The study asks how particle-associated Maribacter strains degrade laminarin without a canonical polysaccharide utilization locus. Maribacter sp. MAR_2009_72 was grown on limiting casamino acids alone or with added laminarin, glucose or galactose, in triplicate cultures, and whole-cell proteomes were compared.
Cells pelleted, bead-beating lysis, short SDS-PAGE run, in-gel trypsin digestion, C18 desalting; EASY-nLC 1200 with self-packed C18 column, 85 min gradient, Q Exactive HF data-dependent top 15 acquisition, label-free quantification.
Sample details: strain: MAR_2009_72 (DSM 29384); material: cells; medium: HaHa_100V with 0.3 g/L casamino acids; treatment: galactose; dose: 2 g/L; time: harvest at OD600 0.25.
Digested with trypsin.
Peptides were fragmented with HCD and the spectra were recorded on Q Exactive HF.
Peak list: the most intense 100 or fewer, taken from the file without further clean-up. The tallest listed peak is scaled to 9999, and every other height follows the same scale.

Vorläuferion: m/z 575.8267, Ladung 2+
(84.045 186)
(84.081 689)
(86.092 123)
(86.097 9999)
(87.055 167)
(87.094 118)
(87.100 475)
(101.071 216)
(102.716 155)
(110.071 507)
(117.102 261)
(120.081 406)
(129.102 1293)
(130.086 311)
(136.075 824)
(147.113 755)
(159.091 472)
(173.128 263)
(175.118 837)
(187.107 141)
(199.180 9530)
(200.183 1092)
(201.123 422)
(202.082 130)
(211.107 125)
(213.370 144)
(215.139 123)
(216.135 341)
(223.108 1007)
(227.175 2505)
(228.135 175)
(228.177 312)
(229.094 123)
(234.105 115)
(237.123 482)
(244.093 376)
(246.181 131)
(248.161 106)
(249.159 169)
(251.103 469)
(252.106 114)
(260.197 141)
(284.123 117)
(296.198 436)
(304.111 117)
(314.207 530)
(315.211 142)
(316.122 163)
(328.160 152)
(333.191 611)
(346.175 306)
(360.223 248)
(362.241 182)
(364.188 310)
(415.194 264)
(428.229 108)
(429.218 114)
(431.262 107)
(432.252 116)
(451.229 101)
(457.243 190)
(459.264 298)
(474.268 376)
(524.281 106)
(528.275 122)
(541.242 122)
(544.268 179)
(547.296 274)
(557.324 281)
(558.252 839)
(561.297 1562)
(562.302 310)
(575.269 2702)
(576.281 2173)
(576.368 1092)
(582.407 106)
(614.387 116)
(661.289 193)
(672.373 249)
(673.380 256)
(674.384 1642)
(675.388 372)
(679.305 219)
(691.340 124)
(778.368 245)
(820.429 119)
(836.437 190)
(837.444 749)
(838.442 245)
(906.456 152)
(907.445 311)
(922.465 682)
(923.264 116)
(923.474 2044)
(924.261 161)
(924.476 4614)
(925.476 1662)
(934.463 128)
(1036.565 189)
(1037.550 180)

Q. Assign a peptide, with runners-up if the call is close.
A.
- LISYLSNNVK	0.99

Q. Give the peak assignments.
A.
84.081 immonium K-NH3
86.097 immonium L/I
87.055 immonium N
87.100 immonium L/I+i
129.102 y1-H2O
130.086 y1-NH3
136.075 immonium Y
147.113 y1
173.128 internal IS-CO
199.180 a2
200.183 a2+i
201.123 internal IS
202.082 internal SN
223.108 internal SY-CO
227.175 b2
228.177 b2+i
229.094 internal NN
246.181 y2
251.103 internal SY
252.106 internal SY+i
296.198 b3-H2O
314.207 b3
315.211 b3+i
328.160 internal NNV
346.175 internal ISY-H2O
360.223 y3
364.188 internal ISY
415.194 internal SNNV
457.243 y4-NH3
459.264 b4-H2O
474.268 y4
544.268 y5-NH3
561.297 y5
562.302 y5+i
674.384 y6
675.388 y6+i
837.444 y7
838.442 y7+i
907.445 y8-NH3
924.476 y8
925.476 y8+i

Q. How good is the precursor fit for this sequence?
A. The expected m/z is 575.8270, making the error -0.5 ppm.

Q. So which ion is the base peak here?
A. At m/z 86.097: immonium L/I, corresponding to the immonium ion of leucine or isoleucine.

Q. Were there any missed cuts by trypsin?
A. None present.